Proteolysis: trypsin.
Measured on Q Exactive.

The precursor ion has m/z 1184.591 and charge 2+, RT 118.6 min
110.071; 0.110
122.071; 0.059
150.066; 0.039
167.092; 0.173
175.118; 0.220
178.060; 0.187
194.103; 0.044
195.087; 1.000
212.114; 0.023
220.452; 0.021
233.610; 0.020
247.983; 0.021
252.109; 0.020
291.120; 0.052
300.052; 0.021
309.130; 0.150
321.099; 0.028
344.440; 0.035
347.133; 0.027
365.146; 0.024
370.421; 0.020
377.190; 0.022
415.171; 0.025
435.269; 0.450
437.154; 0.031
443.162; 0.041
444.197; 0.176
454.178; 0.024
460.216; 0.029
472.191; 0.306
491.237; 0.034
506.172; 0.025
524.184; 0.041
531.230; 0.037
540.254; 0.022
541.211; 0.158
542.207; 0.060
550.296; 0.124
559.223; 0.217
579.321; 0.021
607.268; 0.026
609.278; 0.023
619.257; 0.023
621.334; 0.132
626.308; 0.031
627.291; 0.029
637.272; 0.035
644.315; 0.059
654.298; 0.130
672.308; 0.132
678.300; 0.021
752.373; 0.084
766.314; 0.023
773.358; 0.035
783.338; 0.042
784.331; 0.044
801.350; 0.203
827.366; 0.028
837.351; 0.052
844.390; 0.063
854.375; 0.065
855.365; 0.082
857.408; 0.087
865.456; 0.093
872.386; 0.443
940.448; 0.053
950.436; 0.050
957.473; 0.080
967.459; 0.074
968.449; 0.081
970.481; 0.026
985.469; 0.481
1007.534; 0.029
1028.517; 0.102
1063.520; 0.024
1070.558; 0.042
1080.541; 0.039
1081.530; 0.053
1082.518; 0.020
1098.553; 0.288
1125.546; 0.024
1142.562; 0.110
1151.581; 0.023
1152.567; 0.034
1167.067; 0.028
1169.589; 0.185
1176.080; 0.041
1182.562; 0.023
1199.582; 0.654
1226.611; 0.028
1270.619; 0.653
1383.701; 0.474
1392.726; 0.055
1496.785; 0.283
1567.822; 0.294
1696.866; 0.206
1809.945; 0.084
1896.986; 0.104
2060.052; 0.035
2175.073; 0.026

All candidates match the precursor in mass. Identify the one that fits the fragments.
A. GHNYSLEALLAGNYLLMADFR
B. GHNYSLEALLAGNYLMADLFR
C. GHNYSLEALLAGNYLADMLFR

Option B.

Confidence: 0.99
Identified fragments:
175.118  y1
435.269  y3
550.296  y4
621.334  y5
752.373  y6
865.456  y7
1028.517  y8
1142.562  y9
1199.582  y10
1270.619  y11
1383.701  y12
1496.785  y13
1567.822  y14
1696.866  y15
1809.945  y16
1896.986  y17
2060.052  y18
195.087  b2
309.130  b3
472.191  b4
559.223  b5
672.308  b6
801.350  b7
872.386  b8
985.469  b9
1098.553  b10
1169.589  b11
1226.611  b12
967.459  b18++
1182.562  y10-NH3
291.120  b3-H2O
454.178  b4-H2O
541.211  b5-H2O
654.298  b6-H2O
783.338  b7-H2O
854.375  b8-H2O
855.365  b8-NH3
968.449  b9-NH3
1080.541  b10-H2O
1081.530  b10-NH3
1151.581  b11-H2O
1152.567  b11-NH3
167.092  a2
444.197  a4
531.230  a5
644.315  a6
773.358  a7
844.390  a8
957.473  a9
1070.558  a10
1176.080  prec-NH3++
252.109  internal HN
347.133  internal NYS-H2O
365.146  internal NYS
415.171  internal HNY
110.071  H immonium